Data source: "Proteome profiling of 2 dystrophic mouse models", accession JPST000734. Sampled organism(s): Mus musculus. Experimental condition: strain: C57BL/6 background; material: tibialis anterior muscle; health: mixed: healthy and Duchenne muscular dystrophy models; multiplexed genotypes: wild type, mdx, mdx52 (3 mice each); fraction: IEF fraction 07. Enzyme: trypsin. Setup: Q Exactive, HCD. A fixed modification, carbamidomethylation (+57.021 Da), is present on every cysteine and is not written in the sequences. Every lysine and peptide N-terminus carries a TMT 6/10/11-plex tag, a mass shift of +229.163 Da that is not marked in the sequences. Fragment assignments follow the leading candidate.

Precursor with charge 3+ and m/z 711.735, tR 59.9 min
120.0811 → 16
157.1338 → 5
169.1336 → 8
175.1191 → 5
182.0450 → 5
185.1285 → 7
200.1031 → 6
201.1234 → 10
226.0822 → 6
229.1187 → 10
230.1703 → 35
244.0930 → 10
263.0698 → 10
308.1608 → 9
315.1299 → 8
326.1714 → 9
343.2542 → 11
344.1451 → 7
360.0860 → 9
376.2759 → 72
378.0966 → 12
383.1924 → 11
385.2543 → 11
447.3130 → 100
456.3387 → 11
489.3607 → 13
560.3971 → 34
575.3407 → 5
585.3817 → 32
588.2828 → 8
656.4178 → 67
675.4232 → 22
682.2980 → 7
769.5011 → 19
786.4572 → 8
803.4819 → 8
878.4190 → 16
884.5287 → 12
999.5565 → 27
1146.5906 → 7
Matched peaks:
157.1338,int AL-CO
185.1285,int AL
200.1031,int AQ
201.1234,int LD-CO
229.1187,int LD
230.1703,cleaved tag
244.0930,int QD
263.0698,int DM(ox)
315.1299,int AQD
343.2542,b1
344.1451,int LDD
376.2759,y1
378.0966,int DDM(ox)
447.3130,y2
456.3387,b2
560.3971,y3
585.3817,b3
656.4178,b4
675.4232,y4
769.5011,b5
786.4572,y5-NH3
803.4819,y5
884.5287,b6
999.5565,b7
1146.5906,b8
Top candidate: LLEALDDM(ox)LAQDIAK
Assignment confidence: very strong, 99%
Mods: oxidation on M8 | Monoisotopic mass: 2132.1805 Da | Matched intensity: 80% | Bonds covered: 13 of 14 | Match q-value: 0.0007 | Protein match: EH domain-containing protein 2 (Ehd2, Q8BH64) | Measured neutral mass: 2132.183 Da | Residues the ladder does not order: L9-A10